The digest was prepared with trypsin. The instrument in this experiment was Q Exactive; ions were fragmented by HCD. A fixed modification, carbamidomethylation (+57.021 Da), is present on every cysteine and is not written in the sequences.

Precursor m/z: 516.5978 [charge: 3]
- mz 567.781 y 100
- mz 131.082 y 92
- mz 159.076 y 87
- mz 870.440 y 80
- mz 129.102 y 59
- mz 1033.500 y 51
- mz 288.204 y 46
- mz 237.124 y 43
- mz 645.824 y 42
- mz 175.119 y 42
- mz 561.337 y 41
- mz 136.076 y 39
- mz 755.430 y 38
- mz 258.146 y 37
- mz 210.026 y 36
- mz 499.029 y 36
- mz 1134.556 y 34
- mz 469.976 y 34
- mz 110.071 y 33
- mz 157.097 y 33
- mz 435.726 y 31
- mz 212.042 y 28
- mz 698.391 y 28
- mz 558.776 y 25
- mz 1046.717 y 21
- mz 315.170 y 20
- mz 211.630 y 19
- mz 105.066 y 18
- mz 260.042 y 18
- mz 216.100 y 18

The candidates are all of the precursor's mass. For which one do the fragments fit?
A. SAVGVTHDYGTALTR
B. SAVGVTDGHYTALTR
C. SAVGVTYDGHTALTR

Which one? C, SAVGVTYDGHTALTR. How many b and y ions match? 9 for A, 9 for B and 13 for C.

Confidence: firm
Annotated peaks:
- 567.781: y10²⁺
- 131.082: a2
- 159.076: b2
- 870.440: y8
- 129.102: internal VG-CO
- 1033.500: y9
- 645.824: y12²⁺
- 175.119: y1
- 561.337: y5
- 136.076: imm. Y
- 755.430: y7
- 258.146: b3
- 1134.556: y10
- 110.071: imm. H
- 157.097: internal VG
- 435.726: y8²⁺
- 698.391: y6
- 558.776: y10-H2O²⁺
- 315.170: b4